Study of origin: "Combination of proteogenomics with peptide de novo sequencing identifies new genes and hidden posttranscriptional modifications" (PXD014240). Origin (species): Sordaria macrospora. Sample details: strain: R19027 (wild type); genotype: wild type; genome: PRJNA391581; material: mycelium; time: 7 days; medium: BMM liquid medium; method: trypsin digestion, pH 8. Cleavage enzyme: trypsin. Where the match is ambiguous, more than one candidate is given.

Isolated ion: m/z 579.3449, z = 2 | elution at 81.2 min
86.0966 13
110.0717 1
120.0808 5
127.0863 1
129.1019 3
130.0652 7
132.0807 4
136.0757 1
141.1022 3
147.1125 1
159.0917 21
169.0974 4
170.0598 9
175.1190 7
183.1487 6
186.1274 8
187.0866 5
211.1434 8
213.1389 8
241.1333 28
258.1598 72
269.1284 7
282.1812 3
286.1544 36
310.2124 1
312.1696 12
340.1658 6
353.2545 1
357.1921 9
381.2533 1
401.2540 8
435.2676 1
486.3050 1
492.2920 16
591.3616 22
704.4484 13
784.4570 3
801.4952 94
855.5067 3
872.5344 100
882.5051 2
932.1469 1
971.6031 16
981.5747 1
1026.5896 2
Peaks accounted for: y8+ at 872.5344, y7+ at 801.4952, a2+ at 258.1598, b2+ at 286.1544, y5+ at 591.3616, imm. W at 159.0917, y9+ at 971.6031, y4+ at 492.2920, imm. L/I at 86.0966, y6+ at 704.4484, b3+ at 357.1921, y7++ at 401.2540, PL internal at 211.1434, y1+ at 175.1190, PL-CO internal at 183.1487, imm. F at 120.0808, AP internal at 169.0974, APL internal at 282.1812, AP-CO internal at 141.1022, y8-NH3+ at 855.5067, y3+ at 435.2676, PLV internal at 310.2124, y9++ at 486.3050
Likeliest peptide: WVAPLVGFIR [99%]
Modifications: none
Molecular formula: C58H88N14O11
Monoisotopic mass: 1156.6757 Da
Precursor error: -0.4 ppm
Matched intensity: 80%
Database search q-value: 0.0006
Taxon: Sordaria macrospora
Order not shown by the fragments: F8-I9